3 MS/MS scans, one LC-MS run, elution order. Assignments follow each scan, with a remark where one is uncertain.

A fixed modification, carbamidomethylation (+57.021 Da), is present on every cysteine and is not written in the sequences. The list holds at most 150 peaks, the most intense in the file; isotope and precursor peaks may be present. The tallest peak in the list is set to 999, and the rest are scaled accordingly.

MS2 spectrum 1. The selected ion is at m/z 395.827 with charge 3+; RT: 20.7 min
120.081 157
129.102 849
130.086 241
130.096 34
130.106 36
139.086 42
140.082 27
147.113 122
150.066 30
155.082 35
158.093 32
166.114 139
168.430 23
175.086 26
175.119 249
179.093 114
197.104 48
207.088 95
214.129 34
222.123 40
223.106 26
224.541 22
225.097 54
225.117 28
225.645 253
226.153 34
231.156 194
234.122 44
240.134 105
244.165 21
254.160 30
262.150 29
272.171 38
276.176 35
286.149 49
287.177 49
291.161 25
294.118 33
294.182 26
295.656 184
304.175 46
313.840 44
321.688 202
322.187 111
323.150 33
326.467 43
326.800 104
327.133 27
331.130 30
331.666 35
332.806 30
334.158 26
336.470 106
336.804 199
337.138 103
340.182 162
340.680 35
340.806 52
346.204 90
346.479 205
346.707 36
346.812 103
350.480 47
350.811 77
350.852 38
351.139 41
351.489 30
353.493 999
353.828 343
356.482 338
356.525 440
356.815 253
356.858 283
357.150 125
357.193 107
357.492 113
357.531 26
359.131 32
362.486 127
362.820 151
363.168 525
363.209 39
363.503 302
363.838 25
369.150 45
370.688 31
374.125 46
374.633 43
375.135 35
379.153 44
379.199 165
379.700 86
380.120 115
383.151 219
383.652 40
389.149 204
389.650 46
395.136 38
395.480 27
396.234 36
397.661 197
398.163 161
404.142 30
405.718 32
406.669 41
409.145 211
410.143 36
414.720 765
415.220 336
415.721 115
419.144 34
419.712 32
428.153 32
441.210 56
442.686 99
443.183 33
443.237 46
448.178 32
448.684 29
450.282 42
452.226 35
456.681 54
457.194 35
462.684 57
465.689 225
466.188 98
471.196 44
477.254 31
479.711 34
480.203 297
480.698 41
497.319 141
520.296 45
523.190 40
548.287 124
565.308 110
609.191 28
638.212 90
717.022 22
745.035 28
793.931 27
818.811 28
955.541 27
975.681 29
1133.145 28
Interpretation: S[+79.9663]HSDNDRFK
Posterior probability: 65%
Other possibilities: SHS[+79.9663]DNDRFK (35%)
Too few site-determining ions to place the modification firmly.
Source protein: Serine/arginine-rich splicing factor 10 (SRSF10, O75494)
Protein positions: 158-166
Organism: Homo sapiens
Fragment matches, assuming the first:
mz,ion
129.10,y1-H2O
363.17,prec-H3PO4+++
363.50,prec-H3PO4+++ isotope
225.65,y3++
130.09,y1-NH3
409.15,b4-H3PO4
397.66,b7-H3PO4++
340.18,y5++
398.16,b7-H3PO4++ isotope
120.08,F immonium
548.29,y4-NH3
147.11,y1
565.31,y4
207.09,b2-H3PO4
638.21,b6-H3PO4
441.21,y7++
471.20,b8-H3PO4++
450.28,y3
523.19,b5-H3PO4
130.11,y1-H2O isotope
331.67,y5-NH3++
340.68,y5++ isotope
294.12,b3-H3PO4
294.18,y2
363.84,prec-H3PO4+++ 2nd isotope

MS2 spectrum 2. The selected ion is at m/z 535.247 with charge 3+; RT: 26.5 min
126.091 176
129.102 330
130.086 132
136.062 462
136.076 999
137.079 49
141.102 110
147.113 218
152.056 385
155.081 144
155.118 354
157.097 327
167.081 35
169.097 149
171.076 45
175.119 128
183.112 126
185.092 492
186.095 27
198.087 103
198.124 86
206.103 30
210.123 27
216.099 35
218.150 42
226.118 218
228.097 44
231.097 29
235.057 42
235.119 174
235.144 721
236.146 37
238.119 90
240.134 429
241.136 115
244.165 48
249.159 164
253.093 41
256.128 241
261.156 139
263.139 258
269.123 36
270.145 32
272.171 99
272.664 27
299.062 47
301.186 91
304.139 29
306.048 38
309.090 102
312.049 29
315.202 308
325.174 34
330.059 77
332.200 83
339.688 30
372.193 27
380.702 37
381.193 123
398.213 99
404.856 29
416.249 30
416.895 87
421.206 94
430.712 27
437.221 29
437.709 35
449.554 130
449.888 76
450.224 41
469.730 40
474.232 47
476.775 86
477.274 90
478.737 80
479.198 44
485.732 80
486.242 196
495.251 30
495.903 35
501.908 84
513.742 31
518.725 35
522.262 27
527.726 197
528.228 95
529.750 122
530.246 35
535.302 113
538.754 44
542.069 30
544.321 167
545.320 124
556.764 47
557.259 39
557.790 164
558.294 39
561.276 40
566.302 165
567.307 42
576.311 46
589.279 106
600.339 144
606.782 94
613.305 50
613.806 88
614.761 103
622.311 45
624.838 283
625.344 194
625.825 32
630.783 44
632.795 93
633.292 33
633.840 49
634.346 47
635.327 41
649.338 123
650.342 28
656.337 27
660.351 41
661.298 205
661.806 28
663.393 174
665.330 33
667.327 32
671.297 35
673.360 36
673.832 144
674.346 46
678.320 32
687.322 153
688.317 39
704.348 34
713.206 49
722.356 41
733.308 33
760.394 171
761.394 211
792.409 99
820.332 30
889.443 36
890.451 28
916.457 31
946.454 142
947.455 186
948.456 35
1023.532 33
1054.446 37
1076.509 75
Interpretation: VYISSPHSS[+79.9663]PAHNK
Posterior probability: 90%
Other possibilities: VYISSPHS[+79.9663]SPAHNK (5%)
Too few site-determining ions to place the modification firmly.
Source protein: WD repeat-containing protein 11 (WDR11, Q9BZH6)
Protein positions: 201-214
Organism: Homo sapiens
Fragment matches, assuming the first:
mz,ion
136.08,Y immonium
235.14,a2
129.10,y1-H2O
263.14,b2
147.11,y1
527.73,y9++
566.30,y5
261.16,y2
130.09,y1-NH3
614.76,y11++
398.21,y3
528.23,y9++ isotope
478.74,y9-H3PO4++
137.08,Y immonium isotope
622.31,y12-H3PO4++
479.20,y8++
567.31,y5 isotope
635.33,y6-H3PO4
722.36,y7-H3PO4
1054.45,y9
236.15,a2 isotope
518.73,y9-H2O++
671.30,y12++
733.31,y6
820.33,y7

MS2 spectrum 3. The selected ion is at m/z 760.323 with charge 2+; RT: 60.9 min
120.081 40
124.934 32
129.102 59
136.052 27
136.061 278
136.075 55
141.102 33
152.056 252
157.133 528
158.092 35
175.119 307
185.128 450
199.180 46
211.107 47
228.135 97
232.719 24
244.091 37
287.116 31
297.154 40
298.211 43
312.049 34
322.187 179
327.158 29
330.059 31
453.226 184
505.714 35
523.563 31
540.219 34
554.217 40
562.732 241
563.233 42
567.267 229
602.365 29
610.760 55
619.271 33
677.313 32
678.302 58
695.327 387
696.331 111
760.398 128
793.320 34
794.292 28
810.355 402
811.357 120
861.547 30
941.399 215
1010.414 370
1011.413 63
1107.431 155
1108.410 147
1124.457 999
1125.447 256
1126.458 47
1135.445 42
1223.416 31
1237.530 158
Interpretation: ALINS[+79.9663]MDQNMFR
Posterior probability: 99%
Source protein: Protein kinase C theta type (PRKCQ, Q04759)
Protein positions: 681-692
Organism: Homo sapiens
Fragment matches:
mz,ion
1124.46,y9-H3PO4
157.13,a2
185.13,b2
810.36,y6
695.33,y5
1010.41,y8-H3PO4
175.12,y1
562.73,y9-H3PO4++
567.27,y4
941.40,y7
453.23,y3
322.19,y2
1237.53,y10-H3PO4
811.36,y6 isotope
696.33,y5 isotope
228.14,IN internal
1011.41,y8-H3PO4 isotope
678.30,y5-NH3
298.21,b3
563.23,y9-H3PO4++ isotope
120.08,F immonium
244.09,DQ internal
505.71,y8-H3PO4++
158.09,y1-NH3
793.32,y6-NH3
619.27,y10-H3PO4++

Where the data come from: The sample was taken from Homo sapiens. Sample details: material: cancer cell line. Protein digestion was performed with trypsin. The mass spectrometer used was Q Exactive Plus, with HCD as the fragmentation method.